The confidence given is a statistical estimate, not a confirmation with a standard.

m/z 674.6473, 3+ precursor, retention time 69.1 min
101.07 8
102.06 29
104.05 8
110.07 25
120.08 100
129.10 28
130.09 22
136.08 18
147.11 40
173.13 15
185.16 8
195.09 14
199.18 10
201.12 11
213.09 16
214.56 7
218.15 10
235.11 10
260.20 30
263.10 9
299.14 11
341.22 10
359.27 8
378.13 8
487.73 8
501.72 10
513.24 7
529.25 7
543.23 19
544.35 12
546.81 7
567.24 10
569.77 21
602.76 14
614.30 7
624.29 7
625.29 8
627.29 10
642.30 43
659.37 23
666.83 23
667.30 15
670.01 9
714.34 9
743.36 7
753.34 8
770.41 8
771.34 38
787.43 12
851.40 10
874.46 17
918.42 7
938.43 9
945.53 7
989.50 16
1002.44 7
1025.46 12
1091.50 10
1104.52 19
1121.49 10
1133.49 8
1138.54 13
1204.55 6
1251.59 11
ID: GHSFNVEFDDSQDNAVLK (almost certain)
Modified residues: none | Chemical formula: C87H128N24O32 | Precursor error: +3.7 ppm | Bond coverage: 13 of 17 | Cleavage: one end was not made by the enzyme | Stretches of unproven order: G1-H2, S3-N5, N14-A15
Peaks accounted for: 147.11 [y1], 260.20 [y2], 359.27 [y3], 544.35 [y5], 659.37 [y6], 787.43 [y7], 874.46 [y8], 989.50 [y9], 1104.52 [y10], 1251.59 [y11], 195.09 [b2], 543.23 [b5], 642.30 [b6], 771.34 [b7], 918.42 [b8], 129.10 [y1-H2O], 130.09 [y1-NH3], 770.41 [y7-NH3], 624.29 [b6-H2O], 753.34 [b7-H2O], 614.30 [a6], 235.11 [internal SF], 263.10 [internal FD], 378.13 [internal FDD], 101.07 [Imm-Q], 102.06 [Imm-E], 110.07 [Imm-H], 120.08 [Imm-F]

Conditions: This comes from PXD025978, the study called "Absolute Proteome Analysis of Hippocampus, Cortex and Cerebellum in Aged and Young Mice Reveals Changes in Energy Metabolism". This one is from Mus musculus. Sample details: strain: C57BL/10J; extract: SDS lysate, MED FASP LysC and trypsin digest. For digestion, trypsin was used. Instrument and fragmentation method: Q Exactive HF, HCD.